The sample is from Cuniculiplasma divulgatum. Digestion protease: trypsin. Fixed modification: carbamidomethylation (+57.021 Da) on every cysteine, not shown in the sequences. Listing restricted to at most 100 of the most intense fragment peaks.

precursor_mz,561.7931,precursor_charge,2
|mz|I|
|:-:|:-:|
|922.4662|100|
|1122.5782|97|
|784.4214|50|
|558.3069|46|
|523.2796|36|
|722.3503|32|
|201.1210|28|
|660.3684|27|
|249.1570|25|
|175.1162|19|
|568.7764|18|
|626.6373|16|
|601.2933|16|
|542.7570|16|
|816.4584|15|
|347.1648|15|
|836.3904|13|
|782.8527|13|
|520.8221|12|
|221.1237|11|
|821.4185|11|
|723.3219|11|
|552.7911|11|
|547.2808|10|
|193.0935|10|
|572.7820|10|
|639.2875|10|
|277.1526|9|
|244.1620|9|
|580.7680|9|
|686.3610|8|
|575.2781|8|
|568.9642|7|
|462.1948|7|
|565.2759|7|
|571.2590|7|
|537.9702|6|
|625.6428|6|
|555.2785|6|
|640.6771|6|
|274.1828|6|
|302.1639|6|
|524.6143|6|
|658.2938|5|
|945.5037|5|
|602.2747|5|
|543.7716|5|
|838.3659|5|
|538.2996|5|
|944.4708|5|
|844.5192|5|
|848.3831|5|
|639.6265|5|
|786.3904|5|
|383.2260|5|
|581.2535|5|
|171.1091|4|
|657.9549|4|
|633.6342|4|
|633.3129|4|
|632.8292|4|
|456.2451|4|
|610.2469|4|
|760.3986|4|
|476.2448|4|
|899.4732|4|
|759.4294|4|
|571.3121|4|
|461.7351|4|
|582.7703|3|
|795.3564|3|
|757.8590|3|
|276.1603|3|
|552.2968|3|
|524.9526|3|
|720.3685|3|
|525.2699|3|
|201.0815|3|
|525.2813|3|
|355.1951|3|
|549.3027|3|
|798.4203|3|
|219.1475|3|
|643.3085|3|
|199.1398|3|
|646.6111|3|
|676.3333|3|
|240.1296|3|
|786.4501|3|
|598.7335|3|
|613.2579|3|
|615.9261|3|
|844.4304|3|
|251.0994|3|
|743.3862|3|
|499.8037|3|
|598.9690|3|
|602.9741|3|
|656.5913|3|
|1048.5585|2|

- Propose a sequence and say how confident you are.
  TVTVFLDGDR
Confidence: almost certain, 99%
Next best: -

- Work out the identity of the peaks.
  [(922.4662, "y8+"), (1122.5782, "prec+"), (722.3503, "y6+"), (201.1210, "b2+"), (175.1162, "y1+"), (347.1648, "y3+"), (821.4185, "y7+"), (552.7911, "prec-H2O++"), (575.2781, "y5+"), (462.1948, "y4+"), (383.2260, "b4-H2O+"), (461.7351, "y8++")]

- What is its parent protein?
  DNA primase DnaG (dnaG, A0A1N5W8K3), residues 214 to 223.

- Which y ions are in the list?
  y1, y3, y4, y5, y6, y7 and y8.

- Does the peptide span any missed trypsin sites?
  There are none.